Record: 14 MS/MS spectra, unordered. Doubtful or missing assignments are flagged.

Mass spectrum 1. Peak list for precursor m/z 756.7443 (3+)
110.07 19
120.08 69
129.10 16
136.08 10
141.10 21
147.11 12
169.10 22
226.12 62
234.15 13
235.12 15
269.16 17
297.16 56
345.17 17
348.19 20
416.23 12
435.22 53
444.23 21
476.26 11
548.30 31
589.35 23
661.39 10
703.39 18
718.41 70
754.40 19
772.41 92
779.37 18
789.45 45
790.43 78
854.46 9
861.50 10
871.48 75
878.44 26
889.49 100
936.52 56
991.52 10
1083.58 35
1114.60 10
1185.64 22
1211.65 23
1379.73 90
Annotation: 147.11 -> y1 +K, 234.15 -> y2 +S, 348.19 -> y3 +N, 435.22 -> y4 +S, 548.30 -> y5 +L, 661.39 -> y6 +L, 718.41 -> y7 +G, 789.45 -> y8 +A, 936.52 -> y9 +F, 1083.58 -> y10 +F, 1211.65 -> y12 +GA, 1379.73 -> y14 +PA, 235.12 -> b2 +HP, 476.26 -> b4 +QL, 589.35 -> b5 +L, 703.39 -> b6 +N, 790.43 -> b7 +S, 889.49 -> b8 +V, 1114.60 -> b11 +PAG, 1185.64 -> b12 +A, 129.10 -> y1-H2O, 345.17 -> b3-H2O, 772.41 -> b7-H2O, 871.48 -> b8-H2O, 861.50 -> a8, 141.10 -> internal-PA-CO, 169.10 -> internal-PA, 226.12 -> internal-PQ, 297.16 -> internal-PAGA, 444.23 -> internal-PAGAF, 110.07 -> imm H, 120.08 -> imm F
Interpretation: HPQLLNSVPAGAFFAGLLSNSK 99%

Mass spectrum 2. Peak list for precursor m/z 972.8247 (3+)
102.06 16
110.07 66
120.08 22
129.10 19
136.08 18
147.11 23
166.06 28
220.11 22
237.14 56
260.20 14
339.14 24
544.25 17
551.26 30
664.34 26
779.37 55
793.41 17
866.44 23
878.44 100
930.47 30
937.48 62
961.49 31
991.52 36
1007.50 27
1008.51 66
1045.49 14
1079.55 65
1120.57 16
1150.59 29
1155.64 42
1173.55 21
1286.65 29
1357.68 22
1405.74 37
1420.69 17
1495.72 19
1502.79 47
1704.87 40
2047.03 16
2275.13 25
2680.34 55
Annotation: 930.47 -> y8, 1045.49 -> y9 +D, 1173.55 -> y10 +Q, 1286.65 -> y11 +L, 1357.68 -> y12 +A, 1704.87 -> y15 +PLH, 2047.03 -> y19, 2680.34 -> y25, 237.14 -> b2 +VH, 544.25 -> b5 +GSY, 664.34 -> y6-H2O, 1079.55 -> b11-H2O, 2275.13 -> b22-NH3, 110.07 -> imm H, 120.08 -> imm F, 136.08 -> imm Y
Interpretation: VHGSYVNIVAGDPLHALQDFTGYISSR 90%

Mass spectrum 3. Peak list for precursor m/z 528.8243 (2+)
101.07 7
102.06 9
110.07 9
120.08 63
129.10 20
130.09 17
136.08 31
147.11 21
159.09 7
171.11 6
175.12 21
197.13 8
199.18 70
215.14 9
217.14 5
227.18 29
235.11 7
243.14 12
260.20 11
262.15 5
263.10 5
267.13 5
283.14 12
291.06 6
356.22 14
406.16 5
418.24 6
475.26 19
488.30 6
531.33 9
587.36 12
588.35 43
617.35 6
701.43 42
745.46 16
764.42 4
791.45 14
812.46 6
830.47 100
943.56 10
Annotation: 175.12 -> y1 +R, 262.15 -> y2 +S, 475.26 -> y4 +NV, 588.35 -> y5 +L, 701.43 -> y6 +L, 830.47 -> y7 +E, 943.56 -> y8 +L, 227.18 -> b2 +LL, 356.22 -> b3 +E, 812.46 -> y7-H2O, 199.18 -> a2, 215.14 -> internal-LE-CO, 243.14 -> internal-LE, 102.06 -> imm E
Interpretation: LLELLNVSR 99%

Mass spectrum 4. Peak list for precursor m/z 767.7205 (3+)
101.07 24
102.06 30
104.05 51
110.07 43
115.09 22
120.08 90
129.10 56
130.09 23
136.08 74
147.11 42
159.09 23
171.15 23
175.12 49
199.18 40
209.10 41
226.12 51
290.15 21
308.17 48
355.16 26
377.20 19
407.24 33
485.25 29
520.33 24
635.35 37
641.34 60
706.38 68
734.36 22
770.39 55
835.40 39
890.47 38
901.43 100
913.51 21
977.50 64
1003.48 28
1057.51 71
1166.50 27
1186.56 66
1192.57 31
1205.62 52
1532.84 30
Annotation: 175.12 -> y1 +R, 485.25 -> y3 +YF, 641.34 -> y5 +GV, 770.39 -> y6 +E, 901.43 -> y7 +M, 1057.51 -> y9 +GV, 1186.56 -> y10 +E, 209.10 -> b2 +AH, 308.17 -> b3 +V, 407.24 -> b4 +V, 520.33 -> b5 +I, 635.35 -> b6 +D, 890.47 -> b9 +APS, 226.12 -> internal-PQ, 355.16 -> internal-PQE, 101.07 -> imm Q, 102.06 -> imm E, 104.05 -> imm M, 110.07 -> imm H, 120.08 -> imm F, 136.08 -> imm Y
Interpretation: AHVVIDAPSPQEGVMEGVYFR 90%

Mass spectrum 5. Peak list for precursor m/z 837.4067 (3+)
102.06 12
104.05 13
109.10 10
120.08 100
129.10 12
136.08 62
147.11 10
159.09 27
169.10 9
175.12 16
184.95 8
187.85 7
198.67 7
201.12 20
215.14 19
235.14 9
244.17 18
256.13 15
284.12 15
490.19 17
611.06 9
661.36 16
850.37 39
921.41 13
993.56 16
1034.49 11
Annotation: 175.12 -> y1 +R, 850.37 -> y7, 921.41 -> y8 +A, 1034.49 -> y9 +L, 215.14 -> b2 +IT, 661.36 -> b6, 244.17 -> a3, 201.12 -> internal-SI, 490.19 -> internal-ESIC[+57.0215], 102.06 -> imm E, 104.05 -> imm M, 120.08 -> imm F
Interpretation: ITGFEIPLAGMC[+57.0215]SVLAGESIC[+57.0215]ER 90%

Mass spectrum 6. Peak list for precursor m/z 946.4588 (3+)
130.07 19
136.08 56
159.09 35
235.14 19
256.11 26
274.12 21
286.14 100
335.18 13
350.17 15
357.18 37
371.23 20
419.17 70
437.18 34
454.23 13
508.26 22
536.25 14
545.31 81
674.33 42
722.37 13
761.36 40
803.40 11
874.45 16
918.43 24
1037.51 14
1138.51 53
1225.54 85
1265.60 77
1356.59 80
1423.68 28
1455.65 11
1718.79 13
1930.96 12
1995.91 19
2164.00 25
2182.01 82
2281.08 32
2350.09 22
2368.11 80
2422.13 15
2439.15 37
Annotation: 674.33 -> y5, 761.36 -> y6 +S, 874.45 -> y7 +L, 1037.51 -> y8 +Y, 1265.60 -> y10 +PM, 1423.68 -> y12 +GT, 1718.79 -> y15 +TGH, 1995.91 -> y17 +NY, 2182.01 -> y19 +SV, 2281.08 -> y20 +V, 2368.11 -> y21 +S, 2439.15 -> y22 +A, 286.14 -> b3 +IGD, 2350.09 -> y21-H2O, 2422.13 -> y22-NH3, 357.18 -> internal-GDLA, 371.23 -> internal-LASV, 136.08 -> imm Y
Interpretation: IGDLASVSVNYTGHGTPMYLSPEIC[+57.0215]R 99%

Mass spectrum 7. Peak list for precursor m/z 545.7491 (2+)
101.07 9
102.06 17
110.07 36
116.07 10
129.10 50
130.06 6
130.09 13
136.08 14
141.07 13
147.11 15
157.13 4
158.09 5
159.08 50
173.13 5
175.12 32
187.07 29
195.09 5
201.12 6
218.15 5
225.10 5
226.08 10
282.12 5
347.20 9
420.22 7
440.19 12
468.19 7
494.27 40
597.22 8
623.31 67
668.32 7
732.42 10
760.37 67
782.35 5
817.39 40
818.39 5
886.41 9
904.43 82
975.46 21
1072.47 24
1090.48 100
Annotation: 175.12 -> y1 +R, 347.20 -> y3 +AT, 494.27 -> y4 +F, 623.31 -> y5 +E, 760.37 -> y6 +H, 817.39 -> y7 +G, 904.43 -> y8 +S, 975.46 -> y9 +A, 187.07 -> b2 +DA, 468.19 -> b5 +SGH, 158.09 -> y1-NH3, 886.41 -> y8-H2O, 159.08 -> a2, 440.19 -> a5, 195.09 -> internal-GH, 282.12 -> internal-SGH, 102.06 -> imm E, 110.07 -> imm H
Interpretation: DASGHEFATR 99%

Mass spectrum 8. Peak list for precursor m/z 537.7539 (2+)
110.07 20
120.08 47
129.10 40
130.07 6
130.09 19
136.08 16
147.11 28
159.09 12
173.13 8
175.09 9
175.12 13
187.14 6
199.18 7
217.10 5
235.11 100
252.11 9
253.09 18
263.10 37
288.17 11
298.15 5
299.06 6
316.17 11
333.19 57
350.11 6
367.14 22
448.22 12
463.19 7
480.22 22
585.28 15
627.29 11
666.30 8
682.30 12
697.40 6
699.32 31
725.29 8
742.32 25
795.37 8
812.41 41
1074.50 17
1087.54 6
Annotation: 147.11 -> y1 +K, 333.19 -> y2 +W, 448.22 -> y3 +D, 585.28 -> y4 +H, 699.32 -> y5 +N, 812.41 -> y6 +L, 263.10 -> b2 +DF, 627.29 -> b5 +LNH, 742.32 -> b6 +D, 129.10 -> y1-H2O, 130.09 -> y1-NH3, 316.17 -> y2-NH3, 682.30 -> y5-NH3, 725.29 -> b6-NH3, 235.11 -> a2, 1074.50 -> precursor, 252.11 -> internal-NH, 253.09 -> internal-HD, 367.14 -> internal-NHD, 480.22 -> internal-LNHD, 110.07 -> imm H, 120.08 -> imm F, 159.09 -> imm W
Interpretation: DFLNHDWK 99%

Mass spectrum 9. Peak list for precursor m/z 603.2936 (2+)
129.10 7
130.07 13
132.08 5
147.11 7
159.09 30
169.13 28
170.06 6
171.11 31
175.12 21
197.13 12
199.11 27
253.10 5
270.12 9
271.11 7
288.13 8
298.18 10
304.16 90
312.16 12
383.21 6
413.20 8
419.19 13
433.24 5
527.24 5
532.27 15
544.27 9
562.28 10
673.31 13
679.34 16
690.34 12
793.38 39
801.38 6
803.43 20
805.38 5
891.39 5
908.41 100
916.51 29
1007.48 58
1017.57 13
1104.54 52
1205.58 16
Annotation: 175.12 -> y1 +R, 304.16 -> y2 +E, 419.19 -> y3 +D, 532.27 -> y4 +I, 679.34 -> y5 +F, 793.38 -> y6 +N, 908.41 -> y7 +D, 1007.48 -> y8 +V, 1104.54 -> y9 +P, 199.11 -> b2 +TP, 298.18 -> b3 +V, 413.20 -> b4 +D, 527.24 -> b5 +N, 891.39 -> y7-NH3, 171.11 -> a2, 1205.58 -> precursor, 169.13 -> internal-PV-CO, 197.13 -> internal-PV, 312.16 -> internal-PVD
Interpretation: TPVDNFIDER 99%

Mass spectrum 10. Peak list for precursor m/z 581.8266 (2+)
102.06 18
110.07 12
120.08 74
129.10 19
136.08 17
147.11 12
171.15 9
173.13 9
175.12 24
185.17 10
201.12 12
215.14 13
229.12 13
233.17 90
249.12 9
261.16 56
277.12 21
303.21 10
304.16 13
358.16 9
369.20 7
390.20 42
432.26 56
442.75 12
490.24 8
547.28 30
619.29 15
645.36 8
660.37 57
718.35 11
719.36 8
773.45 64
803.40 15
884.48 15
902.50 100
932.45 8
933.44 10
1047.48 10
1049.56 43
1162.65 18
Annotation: 147.11 -> y1 +K, 303.21 -> y2 +R, 432.26 -> y3 +E, 547.28 -> y4 +D, 660.37 -> y5 +I, 773.45 -> y6 +I, 902.50 -> y7 +E, 1049.56 -> y8 +F, 261.16 -> b2 +LF, 390.20 -> b3 +E, 129.10 -> y1-H2O, 884.48 -> y7-H2O, 442.75 -> y7-H2O 2+, 233.17 -> a2, 1162.65 -> precursor, 201.12 -> internal-ID-CO, 229.12 -> internal-ID, 249.12 -> internal-FE-CO, 277.12 -> internal-FE, 358.16 -> internal-IDE, 102.06 -> imm E, 120.08 -> imm F
Interpretation: LFEIIDERK 99%

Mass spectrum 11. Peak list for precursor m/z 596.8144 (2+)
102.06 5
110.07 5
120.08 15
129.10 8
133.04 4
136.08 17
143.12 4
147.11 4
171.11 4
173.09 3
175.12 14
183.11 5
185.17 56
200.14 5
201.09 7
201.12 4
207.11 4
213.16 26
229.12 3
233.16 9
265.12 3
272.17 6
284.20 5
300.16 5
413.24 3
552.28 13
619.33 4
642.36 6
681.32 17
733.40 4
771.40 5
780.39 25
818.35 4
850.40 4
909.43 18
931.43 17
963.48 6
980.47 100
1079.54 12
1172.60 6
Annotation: 175.12 -> y1 +R, 552.28 -> y4 +TFE, 681.32 -> y5 +E, 780.39 -> y6 +V, 909.43 -> y7 +E, 980.47 -> y8 +A, 1079.54 -> y9 +V, 213.16 -> b2 +IV, 284.20 -> b3 +A, 413.24 -> b4 +E, 185.17 -> a2, 143.12 -> internal-VA-CO, 171.11 -> internal-VA, 173.09 -> internal-AE-CO, 201.09 -> internal-AE, 201.12 -> internal-EV-CO, 229.12 -> internal-EV, 300.16 -> internal-VAE, 102.06 -> imm E, 120.08 -> imm F
Interpretation: IVAEVETFER 99%

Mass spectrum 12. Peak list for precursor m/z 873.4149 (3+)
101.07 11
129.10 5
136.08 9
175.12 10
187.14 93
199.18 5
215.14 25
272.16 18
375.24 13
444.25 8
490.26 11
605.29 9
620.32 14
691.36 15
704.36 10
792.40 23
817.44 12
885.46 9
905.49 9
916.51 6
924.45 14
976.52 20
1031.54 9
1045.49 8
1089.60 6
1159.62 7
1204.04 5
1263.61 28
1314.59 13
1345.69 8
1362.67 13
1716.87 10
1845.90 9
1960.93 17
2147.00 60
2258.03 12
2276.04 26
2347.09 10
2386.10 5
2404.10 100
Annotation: 175.12 -> y1 +R, 375.24 -> y3 +SL, 490.26 -> y4 +D, 605.29 -> y5 +D, 704.36 -> y6 +V, 817.44 -> y7 +L, 916.51 -> y8 +V, 1031.54 -> y9 +D, 1159.62 -> y10 +K, 1345.69 -> y12 +GE, 1716.87 -> y15 +IEE, 1845.90 -> y16 +E, 1960.93 -> y17 +D, 1045.49 -> y18 2+ +E, 2147.00 -> y19 +G, 2276.04 -> y20 +E, 2347.09 -> y21 +A, 2404.10 -> y22 +G, 215.14 -> b2 +TL, 272.16 -> b3 +G, 2258.03 -> y20-H2O, 2386.10 -> y22-H2O, 187.14 -> a2
Interpretation: TLGAEGEDEIEEGEKDVLVDDSLR 99%

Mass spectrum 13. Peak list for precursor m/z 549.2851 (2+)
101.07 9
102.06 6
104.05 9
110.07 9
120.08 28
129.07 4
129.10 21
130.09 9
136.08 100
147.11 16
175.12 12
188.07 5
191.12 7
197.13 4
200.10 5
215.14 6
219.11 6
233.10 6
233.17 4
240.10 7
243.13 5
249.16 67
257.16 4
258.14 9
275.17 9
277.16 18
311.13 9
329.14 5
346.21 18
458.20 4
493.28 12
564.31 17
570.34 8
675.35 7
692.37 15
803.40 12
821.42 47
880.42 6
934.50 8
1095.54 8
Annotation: 147.11 -> y1 +K, 275.17 -> y2 +Q, 346.21 -> y3 +A, 493.28 -> y4 +F, 564.31 -> y5 +A, 692.37 -> y6 +Q, 821.42 -> y7 +E, 934.50 -> y8 +L, 277.16 -> b2 +YL, 129.10 -> y1-H2O, 130.09 -> y1-NH3, 257.16 -> y2-H2O, 258.14 -> y2-NH3, 675.35 -> y6-NH3, 803.40 -> y7-H2O, 249.16 -> a2, 191.12 -> internal-AF-CO, 200.10 -> internal-QA, 215.14 -> internal-LE-CO, 219.11 -> internal-AF, 243.13 -> internal-LE, 311.13 -> internal-EQA-H2O, 329.14 -> internal-EQA, 101.07 -> imm Q, 102.06 -> imm E, 120.08 -> imm F, 136.08 -> imm Y
Interpretation: YLEQAFAQK 99%

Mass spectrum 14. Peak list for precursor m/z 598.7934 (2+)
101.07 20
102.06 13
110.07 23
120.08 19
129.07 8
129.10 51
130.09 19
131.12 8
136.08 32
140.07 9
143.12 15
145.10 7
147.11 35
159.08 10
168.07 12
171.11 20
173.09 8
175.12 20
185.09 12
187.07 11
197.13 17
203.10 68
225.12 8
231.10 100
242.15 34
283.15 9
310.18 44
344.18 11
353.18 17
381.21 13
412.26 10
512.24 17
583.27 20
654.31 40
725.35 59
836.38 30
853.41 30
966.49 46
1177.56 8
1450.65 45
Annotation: 147.11 -> y1 +K, 836.38 -> b8, 129.10 -> y1-H2O, 130.09 -> y1-NH3, 344.18 -> y3-NH3, 120.08 -> imm F
Interpretation: TFDATSVNDVK 60%; else other 40%

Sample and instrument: Sampled organism(s): Trypanosoma brucei. The protein sample was treated with trypsin for digestion. Data acquired on Q Exactive. Where isotope peaks gave a fragment's charge, it was converted to its singly charged m/z.